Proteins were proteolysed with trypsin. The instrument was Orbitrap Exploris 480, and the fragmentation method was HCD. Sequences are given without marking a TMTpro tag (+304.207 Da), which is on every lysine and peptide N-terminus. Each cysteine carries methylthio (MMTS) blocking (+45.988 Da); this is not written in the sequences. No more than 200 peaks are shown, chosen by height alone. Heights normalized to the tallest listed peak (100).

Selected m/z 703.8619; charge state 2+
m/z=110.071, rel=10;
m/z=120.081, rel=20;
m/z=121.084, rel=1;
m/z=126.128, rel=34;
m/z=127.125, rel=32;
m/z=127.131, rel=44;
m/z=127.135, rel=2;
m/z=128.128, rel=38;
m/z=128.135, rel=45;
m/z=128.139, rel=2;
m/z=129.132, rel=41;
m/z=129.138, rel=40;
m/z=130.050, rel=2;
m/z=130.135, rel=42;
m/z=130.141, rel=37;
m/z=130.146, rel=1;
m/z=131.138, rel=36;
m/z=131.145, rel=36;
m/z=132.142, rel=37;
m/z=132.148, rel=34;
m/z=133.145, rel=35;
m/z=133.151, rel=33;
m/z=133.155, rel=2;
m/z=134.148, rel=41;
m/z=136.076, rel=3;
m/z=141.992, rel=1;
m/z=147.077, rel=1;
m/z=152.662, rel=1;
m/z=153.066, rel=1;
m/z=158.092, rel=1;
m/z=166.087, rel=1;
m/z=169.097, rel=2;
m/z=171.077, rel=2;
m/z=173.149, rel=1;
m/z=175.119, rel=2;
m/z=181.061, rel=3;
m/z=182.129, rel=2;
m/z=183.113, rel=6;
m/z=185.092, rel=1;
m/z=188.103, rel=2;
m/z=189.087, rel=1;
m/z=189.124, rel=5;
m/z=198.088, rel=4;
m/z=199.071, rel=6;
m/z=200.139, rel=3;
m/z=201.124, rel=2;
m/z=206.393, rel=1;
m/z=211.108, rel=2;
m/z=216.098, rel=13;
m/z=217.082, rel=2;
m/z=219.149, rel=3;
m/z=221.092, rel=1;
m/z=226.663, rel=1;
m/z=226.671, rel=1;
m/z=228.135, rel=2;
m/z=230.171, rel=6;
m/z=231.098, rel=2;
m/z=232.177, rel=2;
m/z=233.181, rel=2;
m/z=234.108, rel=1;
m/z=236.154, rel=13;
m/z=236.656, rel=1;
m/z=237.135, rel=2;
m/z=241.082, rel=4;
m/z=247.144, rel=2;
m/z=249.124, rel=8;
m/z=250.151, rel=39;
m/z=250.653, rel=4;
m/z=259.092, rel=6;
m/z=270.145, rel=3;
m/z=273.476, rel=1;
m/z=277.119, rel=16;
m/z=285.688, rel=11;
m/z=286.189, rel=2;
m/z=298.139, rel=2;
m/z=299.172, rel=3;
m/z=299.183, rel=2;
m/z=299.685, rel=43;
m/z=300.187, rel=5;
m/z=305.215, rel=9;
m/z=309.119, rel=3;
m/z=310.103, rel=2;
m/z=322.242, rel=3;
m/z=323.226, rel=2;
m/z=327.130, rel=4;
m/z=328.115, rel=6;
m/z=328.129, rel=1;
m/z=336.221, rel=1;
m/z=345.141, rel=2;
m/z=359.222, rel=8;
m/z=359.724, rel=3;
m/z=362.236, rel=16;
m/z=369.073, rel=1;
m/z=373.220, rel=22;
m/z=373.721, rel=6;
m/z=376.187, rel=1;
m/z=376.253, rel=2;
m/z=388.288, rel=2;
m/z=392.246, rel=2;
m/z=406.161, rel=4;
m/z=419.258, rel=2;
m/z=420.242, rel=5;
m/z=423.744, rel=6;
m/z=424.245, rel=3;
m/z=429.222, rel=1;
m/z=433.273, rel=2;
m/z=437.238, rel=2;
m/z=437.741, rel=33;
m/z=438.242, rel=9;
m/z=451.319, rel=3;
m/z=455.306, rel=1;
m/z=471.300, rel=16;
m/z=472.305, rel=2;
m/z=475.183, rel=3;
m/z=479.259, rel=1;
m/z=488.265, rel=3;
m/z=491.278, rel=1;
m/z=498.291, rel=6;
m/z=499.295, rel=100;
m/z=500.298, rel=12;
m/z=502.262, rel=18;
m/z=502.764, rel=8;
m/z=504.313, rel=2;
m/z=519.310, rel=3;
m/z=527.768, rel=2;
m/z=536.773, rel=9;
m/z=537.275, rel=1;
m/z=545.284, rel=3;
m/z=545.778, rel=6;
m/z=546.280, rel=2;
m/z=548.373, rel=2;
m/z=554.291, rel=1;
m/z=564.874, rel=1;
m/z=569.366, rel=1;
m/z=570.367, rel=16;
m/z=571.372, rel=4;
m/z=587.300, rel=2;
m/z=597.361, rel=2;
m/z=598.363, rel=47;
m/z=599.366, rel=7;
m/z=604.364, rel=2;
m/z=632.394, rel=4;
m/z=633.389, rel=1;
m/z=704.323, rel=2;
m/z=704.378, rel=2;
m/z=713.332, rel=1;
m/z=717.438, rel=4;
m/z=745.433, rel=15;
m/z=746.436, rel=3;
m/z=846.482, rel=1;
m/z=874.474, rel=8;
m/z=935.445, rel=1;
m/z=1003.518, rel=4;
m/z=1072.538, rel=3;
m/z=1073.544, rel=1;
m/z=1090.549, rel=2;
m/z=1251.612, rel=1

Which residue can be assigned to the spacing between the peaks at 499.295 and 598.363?
The interval measures 99.068 and matches valine (V), residue mass 99.068.

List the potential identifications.
GHVFEESQVA
Match probability: 99%

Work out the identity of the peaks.
mz,ion
110.071,imm H
120.081,imm F
121.084,imm F isotope
126.128,reporter ion
127.125,reporter ion
127.131,reporter ion
127.135,reporter ion
128.128,reporter ion
128.135,reporter ion
128.139,reporter ion
129.132,reporter ion
129.138,reporter ion
130.135,reporter ion
130.141,reporter ion
130.146,reporter ion
131.138,reporter ion
131.145,reporter ion
132.142,reporter ion
132.148,reporter ion
133.145,reporter ion
133.151,reporter ion
133.155,reporter ion
134.148,reporter ion
188.103,int. SQ-CO
189.087,int. ES-CO
189.124,y2
198.088,int. SQ-H2O
199.071,int. ES-H2O
200.139,int. QV-CO
216.098,int. SQ
217.082,int. ES
219.149,int. VF-CO
228.135,int. QV
231.098,int. EE-CO
237.135,int. HV
241.082,int. EE-H2O
247.144,int. VF
249.124,int. FE-CO
259.092,int. EE
277.119,int. FE
299.172,y3-H2O
305.215,cleaved tag
327.130,int. ESQ-H2O
345.141,int. ESQ
362.236,b1
376.187,int. VFE
406.161,int. FEE
437.741,b5 2+
438.242,b5 2+ isotope
471.300,a2
472.305,a2 isotope
499.295,b2
500.298,b2 isotope
502.262,b6 2+
502.764,b6 2+ isotope
536.773,b7-H2O 2+
537.275,b7-H2O 2+ isotope
545.778,b7 2+
546.280,b7 2+ isotope
570.367,a3
571.372,a3 isotope
598.363,b3
599.366,b3 isotope
717.438,a4
745.433,b4
746.436,b4 isotope
846.482,a5
874.474,b5
1003.518,b6
1072.538,b7-H2O
1073.544,b7-H2O isotope
1090.549,b7

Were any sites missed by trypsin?
Missed sites: 0.